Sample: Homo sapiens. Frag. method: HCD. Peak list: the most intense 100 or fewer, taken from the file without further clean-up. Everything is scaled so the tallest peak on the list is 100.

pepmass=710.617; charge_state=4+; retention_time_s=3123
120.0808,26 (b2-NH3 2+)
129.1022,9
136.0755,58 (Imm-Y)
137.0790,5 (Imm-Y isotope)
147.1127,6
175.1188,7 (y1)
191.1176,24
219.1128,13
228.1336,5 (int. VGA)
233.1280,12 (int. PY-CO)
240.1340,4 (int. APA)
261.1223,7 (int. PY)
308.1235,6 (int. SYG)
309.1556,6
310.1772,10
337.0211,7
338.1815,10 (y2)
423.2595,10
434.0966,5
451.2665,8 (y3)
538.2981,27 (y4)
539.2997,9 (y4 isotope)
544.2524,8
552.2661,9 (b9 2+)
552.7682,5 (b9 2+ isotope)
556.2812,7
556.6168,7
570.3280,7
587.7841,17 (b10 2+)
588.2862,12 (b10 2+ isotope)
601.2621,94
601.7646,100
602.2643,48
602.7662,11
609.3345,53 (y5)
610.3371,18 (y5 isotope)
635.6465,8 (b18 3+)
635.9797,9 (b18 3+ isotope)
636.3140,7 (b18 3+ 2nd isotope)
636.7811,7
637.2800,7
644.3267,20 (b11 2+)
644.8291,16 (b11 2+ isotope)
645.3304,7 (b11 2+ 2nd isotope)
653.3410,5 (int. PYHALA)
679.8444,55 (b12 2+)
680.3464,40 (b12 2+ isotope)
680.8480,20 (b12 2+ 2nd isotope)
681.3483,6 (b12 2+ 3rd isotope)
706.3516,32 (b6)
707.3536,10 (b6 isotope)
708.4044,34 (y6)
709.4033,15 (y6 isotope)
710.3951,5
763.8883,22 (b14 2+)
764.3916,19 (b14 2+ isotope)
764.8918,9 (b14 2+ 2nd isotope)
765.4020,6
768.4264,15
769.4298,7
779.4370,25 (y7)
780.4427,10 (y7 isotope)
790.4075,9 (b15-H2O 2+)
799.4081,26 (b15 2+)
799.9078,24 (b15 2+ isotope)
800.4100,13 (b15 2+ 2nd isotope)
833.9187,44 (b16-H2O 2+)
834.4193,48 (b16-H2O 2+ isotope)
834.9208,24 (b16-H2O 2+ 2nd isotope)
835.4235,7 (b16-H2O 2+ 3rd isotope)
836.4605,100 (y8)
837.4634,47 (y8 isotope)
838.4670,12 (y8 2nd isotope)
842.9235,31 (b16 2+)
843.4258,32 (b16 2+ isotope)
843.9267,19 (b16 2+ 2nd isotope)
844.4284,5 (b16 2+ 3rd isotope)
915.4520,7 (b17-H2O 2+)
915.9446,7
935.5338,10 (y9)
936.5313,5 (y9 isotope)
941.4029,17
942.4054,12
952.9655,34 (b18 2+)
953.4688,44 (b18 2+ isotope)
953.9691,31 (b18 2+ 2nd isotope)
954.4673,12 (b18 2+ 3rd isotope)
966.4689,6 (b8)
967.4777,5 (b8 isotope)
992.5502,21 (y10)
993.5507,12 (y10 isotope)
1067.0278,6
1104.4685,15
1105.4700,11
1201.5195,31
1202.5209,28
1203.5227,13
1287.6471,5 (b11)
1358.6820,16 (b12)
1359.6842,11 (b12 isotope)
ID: RVYTADPYHALAPAASYGVGAVASLYR (near certain)
Modifications: none
Monoisotopic mass: 2838.4453 Da
Explained intensity: 70%
Protein: RNA binding protein fox-1 homolog 2 (RBFOX2, O43251)
Organism: Homo sapiens
Measured neutral mass: 2838.439 Da